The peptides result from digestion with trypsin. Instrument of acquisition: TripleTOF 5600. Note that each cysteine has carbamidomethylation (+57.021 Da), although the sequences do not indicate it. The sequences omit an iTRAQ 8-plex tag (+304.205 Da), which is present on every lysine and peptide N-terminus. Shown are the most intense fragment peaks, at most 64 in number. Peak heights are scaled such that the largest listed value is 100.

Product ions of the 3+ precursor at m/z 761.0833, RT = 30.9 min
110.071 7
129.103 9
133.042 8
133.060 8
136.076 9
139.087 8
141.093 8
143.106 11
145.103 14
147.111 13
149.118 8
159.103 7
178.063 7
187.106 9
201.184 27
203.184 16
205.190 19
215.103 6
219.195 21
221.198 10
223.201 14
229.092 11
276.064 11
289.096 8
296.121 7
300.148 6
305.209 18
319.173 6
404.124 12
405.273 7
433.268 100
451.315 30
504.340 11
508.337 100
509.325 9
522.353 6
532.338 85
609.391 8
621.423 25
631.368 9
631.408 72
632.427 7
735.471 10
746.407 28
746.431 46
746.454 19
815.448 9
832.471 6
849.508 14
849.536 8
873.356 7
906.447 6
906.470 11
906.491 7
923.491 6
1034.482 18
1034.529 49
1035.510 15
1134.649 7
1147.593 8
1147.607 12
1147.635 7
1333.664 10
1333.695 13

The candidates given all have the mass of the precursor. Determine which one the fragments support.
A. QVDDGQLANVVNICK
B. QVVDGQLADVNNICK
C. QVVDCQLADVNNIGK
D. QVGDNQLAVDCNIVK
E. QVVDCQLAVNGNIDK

C fits best. Matching the b and y ions to the spectrum gives 3 for A, 5 for B, 14 for C, 3 for D and 9 for E.

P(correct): 99%
Peak labels: {"imm(C(cam))": 133.042, "internal-VD-CO": 187.106, "internal-VD": 215.103, "internal-NN": 229.092, "internal-DC": 276.064, "internal-CQ": 289.096, "internal-DCQ": 404.124, "a1": 405.273, "b1": 433.268, "y1": 451.315, "a2": 504.340, "y2": 508.337, "b2": 532.338, "y3": 621.423, "b3": 631.408, "y4": 735.471, "b4": 746.431, "y5-NH3": 832.471, "y5": 849.508, "b5": 906.470, "b6": 1034.529, "y8": 1134.649, "b7": 1147.607, "b9": 1333.664}